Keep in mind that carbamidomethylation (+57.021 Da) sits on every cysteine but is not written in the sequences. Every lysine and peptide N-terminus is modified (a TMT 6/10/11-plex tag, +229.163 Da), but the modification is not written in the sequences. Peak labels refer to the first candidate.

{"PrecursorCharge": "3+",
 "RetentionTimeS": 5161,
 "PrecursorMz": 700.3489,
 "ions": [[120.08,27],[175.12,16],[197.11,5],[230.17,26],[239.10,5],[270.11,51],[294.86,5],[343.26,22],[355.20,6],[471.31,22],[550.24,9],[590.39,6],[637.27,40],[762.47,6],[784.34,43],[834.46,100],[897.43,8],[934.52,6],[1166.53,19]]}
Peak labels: 120.08 -> immonium F | 175.12 -> y1 | 230.17 -> tag ion | 270.11 -> PGD internal | 343.26 -> b1 | 471.31 -> b2 | 550.24 -> y4 | 590.39 -> a3 | 637.27 -> y5 | 784.34 -> y6 | 834.46 -> b5 | 897.43 -> y7 | 1166.53 -> y10
Proposed peptide: LQFTDVPGDIFSSQCR, 99%
Mods: only the fixed ones
Theoretical neutral mass: 2098.0356 Da
Precursor error: -5.1 ppm
Matched intensity: 92%
Backbone bonds with an ion: 9 of 15
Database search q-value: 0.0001
From protein: Glucose-6-phosphate 1-dehydrogenase (g6pd, A0A8M2B959)
Position in protein: 390-405
Measured neutral mass: 2098.025 Da
Residues whose order the peaks leave open: F3-D5, P7-D9, S13-C15

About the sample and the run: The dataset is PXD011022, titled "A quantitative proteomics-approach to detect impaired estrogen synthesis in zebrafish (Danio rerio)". Taxon: Danio rerio. Conditions of this sample: material: liver; time: 21 days exposure. Proteolysis was carried out with trypsin. Mass spectrometer: Q Exactive.